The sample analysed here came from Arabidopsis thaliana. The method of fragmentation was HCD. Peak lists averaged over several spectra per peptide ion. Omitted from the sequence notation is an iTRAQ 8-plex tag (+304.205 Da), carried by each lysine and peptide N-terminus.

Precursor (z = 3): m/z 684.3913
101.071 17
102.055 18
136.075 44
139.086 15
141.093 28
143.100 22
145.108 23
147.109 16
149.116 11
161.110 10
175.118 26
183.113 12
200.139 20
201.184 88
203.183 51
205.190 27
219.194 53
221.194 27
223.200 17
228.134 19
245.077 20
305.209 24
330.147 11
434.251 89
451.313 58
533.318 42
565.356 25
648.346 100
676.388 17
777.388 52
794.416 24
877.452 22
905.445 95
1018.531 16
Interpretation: EVDEQILNIQNK (confidence 0.99)
Elemental formula: C75[13C]14H151N23[15N]2O29; Explained intensity: 56%; Cleavages seen: 8 of 11; Protein: Tubulin beta-5 chain (TUBB5, P29513); Residues: 326-337; Taxon: Arabidopsis thaliana; Order taken from the database: L7-Q10
Annotation:
* 451.313 = y1
* 565.356 = y2
* 434.251 = b1
* 533.318 = b2
* 648.346 = b3
* 777.388 = b4
* 905.445 = b5
* 1018.531 = b6
* 676.388 = y3-NH3
* 877.452 = a5
* 200.139 = internal LN-CO
* 228.134 = internal LN
* 245.077 = internal DE
* 101.071 = imm Q
* 102.055 = imm E
* 305.209 = tag ion